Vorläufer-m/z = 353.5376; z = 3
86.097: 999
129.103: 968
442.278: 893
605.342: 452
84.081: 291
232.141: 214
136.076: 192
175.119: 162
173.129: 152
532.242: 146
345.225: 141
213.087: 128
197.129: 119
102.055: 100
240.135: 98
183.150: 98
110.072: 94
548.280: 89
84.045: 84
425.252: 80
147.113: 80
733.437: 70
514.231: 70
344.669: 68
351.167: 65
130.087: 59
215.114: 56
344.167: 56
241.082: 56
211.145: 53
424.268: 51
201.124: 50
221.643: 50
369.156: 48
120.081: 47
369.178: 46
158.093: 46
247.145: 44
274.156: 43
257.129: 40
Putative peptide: (-18.01)-ELTKYIPGR 80%; else (-18.01)-ELTKYPIGR 15%
Annotated peaks under the best match:
84.05	a1
84.08	imm(K-17)
86.10	imm(L/I)
102.06	imm(E)
136.08	imm(Y)
158.09	y1-17
175.12	y1
183.15	internal-IP-28
197.13	a2
211.15	internal-IP
215.11	y2-17
221.64	y4^2
232.14	y2
424.27	y4-18
425.25	y4-17
442.28	y4
605.34	y5
733.44	y6

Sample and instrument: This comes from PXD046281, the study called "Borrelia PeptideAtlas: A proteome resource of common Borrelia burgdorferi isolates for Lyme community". Organism(s): Borreliella burgdorferi. Conditions of this sample: run type: fraction series; strain: B31-5A4; extract: total proteome, high pH reversed-phase fractionation; fraction: fraction 5.